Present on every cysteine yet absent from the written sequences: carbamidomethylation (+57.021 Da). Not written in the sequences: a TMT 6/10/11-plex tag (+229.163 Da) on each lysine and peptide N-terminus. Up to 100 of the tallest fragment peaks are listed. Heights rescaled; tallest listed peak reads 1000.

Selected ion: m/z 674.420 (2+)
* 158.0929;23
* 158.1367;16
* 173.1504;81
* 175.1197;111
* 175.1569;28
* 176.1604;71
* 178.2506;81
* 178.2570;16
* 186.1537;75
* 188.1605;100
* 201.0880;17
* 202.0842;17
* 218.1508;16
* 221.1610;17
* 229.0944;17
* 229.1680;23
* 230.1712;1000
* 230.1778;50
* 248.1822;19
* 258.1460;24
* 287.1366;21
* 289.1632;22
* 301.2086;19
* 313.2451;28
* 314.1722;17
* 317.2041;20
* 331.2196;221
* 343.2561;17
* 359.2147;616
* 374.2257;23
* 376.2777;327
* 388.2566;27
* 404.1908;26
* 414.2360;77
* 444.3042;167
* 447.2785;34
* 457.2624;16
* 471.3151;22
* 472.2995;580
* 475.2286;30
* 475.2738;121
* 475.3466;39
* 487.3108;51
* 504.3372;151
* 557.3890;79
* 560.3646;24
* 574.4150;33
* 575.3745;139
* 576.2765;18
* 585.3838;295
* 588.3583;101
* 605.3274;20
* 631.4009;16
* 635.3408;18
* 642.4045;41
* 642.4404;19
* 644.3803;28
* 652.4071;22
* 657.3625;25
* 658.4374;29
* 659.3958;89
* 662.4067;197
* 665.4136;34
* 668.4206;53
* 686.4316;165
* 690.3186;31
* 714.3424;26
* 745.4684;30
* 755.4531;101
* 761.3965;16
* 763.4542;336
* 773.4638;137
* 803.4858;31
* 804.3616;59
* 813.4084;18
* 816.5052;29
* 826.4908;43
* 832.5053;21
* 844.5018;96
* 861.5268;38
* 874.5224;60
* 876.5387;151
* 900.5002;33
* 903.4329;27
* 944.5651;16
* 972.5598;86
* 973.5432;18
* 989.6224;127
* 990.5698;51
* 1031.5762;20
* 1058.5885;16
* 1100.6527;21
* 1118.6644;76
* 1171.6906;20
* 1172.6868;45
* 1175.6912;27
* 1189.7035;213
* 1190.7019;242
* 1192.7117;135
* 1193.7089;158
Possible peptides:
* ELITSAQK [0.99]
Modified residues: only the fixed ones
Molecular formula: C54[13C]8H108N12[15N]2O18
Share of listed intensity explained: 62%
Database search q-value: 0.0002
Precursor neutral mass: 1346.825 Da
Peak labels: y1 = 376.28, y2 = 504.34, y3 = 575.37, y4 = 662.41, y5 = 763.45, y6 = 876.54, y7 = 989.62, b1 = 359.21, b2 = 472.30, b3 = 585.38, b4 = 686.43, b5 = 773.46, b6 = 844.50, b7 = 972.56, y2-NH3 = 487.31, b4-H2O = 668.42, b5-H2O = 755.45, b6-H2O = 826.49, a1 = 331.22, a2 = 444.30, a3 = 557.39, a4 = 658.44, a5 = 745.47, a6 = 816.51, a7 = 944.57, parent-H2O 2+ = 665.41, internal SAQ = 287.14, intact tag = 230.17

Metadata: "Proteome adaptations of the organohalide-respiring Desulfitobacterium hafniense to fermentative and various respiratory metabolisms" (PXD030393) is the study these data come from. The biological material was derived from Desulfitobacterium hafniense DCB-2. Recorded for this sample: strain: DCB-2; material: cells; extract: OFF-Gel peptide fraction; fraction: 07. Protease: trypsin. Instrument: Orbitrap Fusion Lumos; fragmentation: HCD.